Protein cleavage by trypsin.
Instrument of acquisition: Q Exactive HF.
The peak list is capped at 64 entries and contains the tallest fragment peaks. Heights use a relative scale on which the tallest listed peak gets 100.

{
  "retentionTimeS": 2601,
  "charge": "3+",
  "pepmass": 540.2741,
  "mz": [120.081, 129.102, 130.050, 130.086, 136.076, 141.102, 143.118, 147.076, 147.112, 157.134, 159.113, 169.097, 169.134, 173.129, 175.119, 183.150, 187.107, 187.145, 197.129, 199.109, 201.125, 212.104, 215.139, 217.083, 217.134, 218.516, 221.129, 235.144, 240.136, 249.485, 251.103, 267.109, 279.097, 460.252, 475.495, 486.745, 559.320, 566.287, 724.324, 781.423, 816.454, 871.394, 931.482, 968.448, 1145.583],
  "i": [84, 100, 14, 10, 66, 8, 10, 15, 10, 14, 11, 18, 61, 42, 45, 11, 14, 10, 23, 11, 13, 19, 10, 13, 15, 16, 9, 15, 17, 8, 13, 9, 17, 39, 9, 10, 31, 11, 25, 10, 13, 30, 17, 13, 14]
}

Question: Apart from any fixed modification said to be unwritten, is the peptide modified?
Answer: No, there is none to report.

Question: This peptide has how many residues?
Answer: Length: 15 residues.

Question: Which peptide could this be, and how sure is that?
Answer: GGPVYDVDEKVGLDR
Confidence in the match: secure, 99%

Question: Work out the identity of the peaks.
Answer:
y1	175.119
y4	460.252
y5	559.320
y7	816.454
y8	931.482
y10	1145.583
b3	212.104
imm. Y	136.076

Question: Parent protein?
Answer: Maltose permease (NFIA_045510, A1CVF5, Neosartorya fischeri), residues 23 to 37.

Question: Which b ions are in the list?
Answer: b3.

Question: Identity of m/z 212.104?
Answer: mz=212.104; ion=b3; description=the first 3 residues (GGP), charge 1+